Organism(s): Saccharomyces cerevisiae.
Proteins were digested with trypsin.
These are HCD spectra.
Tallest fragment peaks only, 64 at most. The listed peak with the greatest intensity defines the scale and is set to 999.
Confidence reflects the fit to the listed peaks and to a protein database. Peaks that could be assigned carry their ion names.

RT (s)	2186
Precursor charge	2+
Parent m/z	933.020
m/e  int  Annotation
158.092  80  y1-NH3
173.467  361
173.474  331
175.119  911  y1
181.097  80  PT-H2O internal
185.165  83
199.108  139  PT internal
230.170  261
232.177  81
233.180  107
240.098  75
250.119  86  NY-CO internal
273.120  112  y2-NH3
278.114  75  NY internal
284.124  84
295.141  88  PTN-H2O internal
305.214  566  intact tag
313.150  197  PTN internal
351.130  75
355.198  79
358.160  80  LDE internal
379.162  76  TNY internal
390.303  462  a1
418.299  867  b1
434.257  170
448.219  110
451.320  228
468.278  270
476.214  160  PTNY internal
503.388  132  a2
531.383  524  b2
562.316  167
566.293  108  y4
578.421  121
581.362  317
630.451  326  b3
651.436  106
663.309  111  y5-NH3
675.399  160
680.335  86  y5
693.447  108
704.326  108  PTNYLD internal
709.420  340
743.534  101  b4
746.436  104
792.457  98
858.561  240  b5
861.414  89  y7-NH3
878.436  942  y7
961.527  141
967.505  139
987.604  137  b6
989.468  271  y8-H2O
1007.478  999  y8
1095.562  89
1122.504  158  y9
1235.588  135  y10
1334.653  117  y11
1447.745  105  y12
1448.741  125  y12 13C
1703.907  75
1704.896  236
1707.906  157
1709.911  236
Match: [iTRAQ8plex]-LIVLDEPTNYLDR - very likely; else [iTRAQ8plex]-LLVLDEPTNYLDR - long shot
These differ only by I and L, which have the same mass.
Chemical formula: C77[13C]7H137N20[15N]O26 | Calculated mass: 1864.0249 Da | Measured neutral mass: 1864.025 Da | Residues whose order the peaks leave open: P7-T8, Y10-D12